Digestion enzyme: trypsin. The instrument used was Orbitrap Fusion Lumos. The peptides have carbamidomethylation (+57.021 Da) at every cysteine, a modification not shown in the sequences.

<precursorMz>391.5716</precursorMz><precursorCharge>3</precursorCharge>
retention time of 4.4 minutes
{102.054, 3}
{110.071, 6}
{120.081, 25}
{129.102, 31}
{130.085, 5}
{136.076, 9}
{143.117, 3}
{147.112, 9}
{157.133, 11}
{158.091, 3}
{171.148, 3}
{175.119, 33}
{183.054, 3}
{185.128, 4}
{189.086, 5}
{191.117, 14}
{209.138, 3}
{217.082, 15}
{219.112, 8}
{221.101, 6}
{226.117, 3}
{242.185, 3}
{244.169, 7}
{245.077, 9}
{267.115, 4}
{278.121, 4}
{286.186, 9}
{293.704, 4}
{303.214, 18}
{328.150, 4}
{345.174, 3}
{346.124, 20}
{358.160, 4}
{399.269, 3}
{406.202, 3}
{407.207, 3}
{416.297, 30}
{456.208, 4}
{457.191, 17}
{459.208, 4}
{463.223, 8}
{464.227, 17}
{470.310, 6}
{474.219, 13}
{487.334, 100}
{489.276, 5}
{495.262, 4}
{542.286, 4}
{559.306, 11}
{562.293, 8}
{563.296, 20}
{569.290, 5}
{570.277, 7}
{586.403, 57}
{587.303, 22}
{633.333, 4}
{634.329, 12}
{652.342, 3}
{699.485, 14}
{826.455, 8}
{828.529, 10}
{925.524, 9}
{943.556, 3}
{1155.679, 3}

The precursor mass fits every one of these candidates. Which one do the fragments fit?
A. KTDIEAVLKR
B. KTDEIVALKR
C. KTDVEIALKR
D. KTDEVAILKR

The answer is B, KTDEIVALKR. The number of matched b and y ions is 9 for A, 13 for B, 8 for C and 8 for D.

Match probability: 99%
Identified fragments:
Imm-E: 102.054
int. AL-CO: 157.133
y1-NH3: 158.091
y1: 175.119
int. AL: 185.128
int. TD-CO: 189.086
int. TD: 217.082
int. LK: 242.185
y4++: 244.169
int. DE: 245.077
y2-NH3: 286.186
y5++: 293.704
y2: 303.214
b3-NH3: 328.150
b3: 345.174
int. TDE: 346.124
int. DEI: 358.160
y3-NH3: 399.269
y3: 416.297
b4-H2O: 456.208
b4-NH3: 457.191
int. TDEI: 459.208
y4-NH3: 470.310
b4: 474.219
y4: 487.334
a5: 559.306
b5-H2O: 569.290
b5-NH3: 570.277
y5: 586.403
b5: 587.303
y6: 699.485
y7: 828.529
y8: 943.556